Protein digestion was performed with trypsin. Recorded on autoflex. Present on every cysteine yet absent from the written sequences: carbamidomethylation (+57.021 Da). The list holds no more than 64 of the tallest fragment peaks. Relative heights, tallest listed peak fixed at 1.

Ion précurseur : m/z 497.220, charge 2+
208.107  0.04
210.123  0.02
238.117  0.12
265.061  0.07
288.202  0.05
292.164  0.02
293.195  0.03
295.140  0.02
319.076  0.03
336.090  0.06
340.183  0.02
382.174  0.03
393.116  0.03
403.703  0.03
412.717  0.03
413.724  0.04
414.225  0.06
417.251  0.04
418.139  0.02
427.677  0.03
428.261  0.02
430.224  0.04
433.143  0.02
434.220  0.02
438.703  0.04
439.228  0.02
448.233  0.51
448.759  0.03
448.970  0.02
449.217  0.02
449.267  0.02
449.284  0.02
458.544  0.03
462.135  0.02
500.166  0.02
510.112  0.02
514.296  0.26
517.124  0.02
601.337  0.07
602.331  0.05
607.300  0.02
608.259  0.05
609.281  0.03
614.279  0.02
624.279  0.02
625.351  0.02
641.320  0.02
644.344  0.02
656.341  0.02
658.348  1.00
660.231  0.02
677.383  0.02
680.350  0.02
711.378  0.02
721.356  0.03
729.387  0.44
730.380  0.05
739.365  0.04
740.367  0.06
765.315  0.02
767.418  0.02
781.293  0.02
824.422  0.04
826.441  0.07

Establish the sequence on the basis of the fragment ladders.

A neutral mass of 992.425 Da follows from the precursor at m/z 497.220 with charge 2+.

y series from the C-terminal end, starting value H2O + H+ (19.018):
y2 288.202: +269.184 = a gap consistent with L/I + R
y3 417.251: +129.049 = E
y4 514.296: +97.045 = P
y5 601.337: +87.041 = S
y6 658.348: +57.011 = G
y7 729.387: +71.039 = A
y8 826.441: +97.054 = P
What is left from the last y ion to MH+: 166.99 = S(+79.97)

Beginning at a proton (1.007), read the b ions from the N-terminus:
b ion 265.061: +264.054 = an unresolved gap
b ion 336.090: +71.029 = A
b ion 393.116: +57.026 = G

That gives S[+79.9663]PAGSPE[269.184]; these steps do not settle the rest.

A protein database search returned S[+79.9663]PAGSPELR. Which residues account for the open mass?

269.184: LR, 269.185 by calculation
Peptide mass: 992.433 Da (calculated).

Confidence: 99%
Fragment assignments: 288.202 [y2+], 417.251 [y3+], 514.296 [y4+], 601.337 [y5+], 658.348 [y6+], 729.387 [y7+], 826.441 [y8+], 413.724 [y8++], 265.061 [b2+], 336.090 [b3+], 393.116 [b4+], 292.164 [y5-H2O++], 641.320 [y6-NH3+], 711.378 [y7-H2O+], 238.117 [b3-H3PO4+], 295.140 [b4-H3PO4+], 382.174 [b5-H3PO4+], 462.135 [b5-H2O+], 608.259 [b7-H3PO4+], 721.356 [b8-H3PO4+], 448.233 [precursor-H3PO4++]